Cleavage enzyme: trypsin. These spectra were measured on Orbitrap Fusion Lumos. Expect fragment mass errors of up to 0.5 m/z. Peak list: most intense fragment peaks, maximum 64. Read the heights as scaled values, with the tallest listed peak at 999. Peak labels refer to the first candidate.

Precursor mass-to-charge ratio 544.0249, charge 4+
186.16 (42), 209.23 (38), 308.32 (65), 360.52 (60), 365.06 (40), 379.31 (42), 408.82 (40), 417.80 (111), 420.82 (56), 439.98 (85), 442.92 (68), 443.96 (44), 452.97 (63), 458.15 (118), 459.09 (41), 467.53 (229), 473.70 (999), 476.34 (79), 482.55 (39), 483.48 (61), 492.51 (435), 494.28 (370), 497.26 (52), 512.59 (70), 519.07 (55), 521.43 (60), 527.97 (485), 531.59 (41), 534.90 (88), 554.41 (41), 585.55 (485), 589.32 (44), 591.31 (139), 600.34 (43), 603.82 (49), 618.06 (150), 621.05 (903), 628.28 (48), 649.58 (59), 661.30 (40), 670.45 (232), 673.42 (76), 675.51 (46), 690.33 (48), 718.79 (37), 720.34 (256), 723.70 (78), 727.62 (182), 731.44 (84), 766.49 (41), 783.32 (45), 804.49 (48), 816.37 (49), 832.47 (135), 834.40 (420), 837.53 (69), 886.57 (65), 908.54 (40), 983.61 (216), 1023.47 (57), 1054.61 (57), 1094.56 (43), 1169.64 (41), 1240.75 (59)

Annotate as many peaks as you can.
673.42: y_6+ | 886.57: y_8+ +GR | 983.61: y_9+ +P | 492.51: y_9++ | 1054.61: y_10+ +A | 527.97: y_10++ | 1169.64: y_11+ +D | 585.55: y_11++ | 1240.75: y_12+ +A | 621.05: y_12++ | 670.45: y_13++ +V | 727.62: y_14++ +N | 209.23: b_2+ +AH | 308.32: b_3+ +V | 379.31: b_4+ +A | 494.28: b_5+ +D | 591.31: b_6+ +P | 720.34: b_7+ +E | 834.40: b_8+ +N | 417.80: b_8++ | 467.53: b_9++ +V | 476.34: b_5-H2O+ | 816.37: b_8-H2O+

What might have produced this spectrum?
AHVADPENVADAPGRPPNFAK, 0.99

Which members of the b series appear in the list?
b2, b3, b4, b5, b6, b7, b8 and b9.

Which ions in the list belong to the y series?
y6, y8, y9, y10, y11, y12, y13 and y14.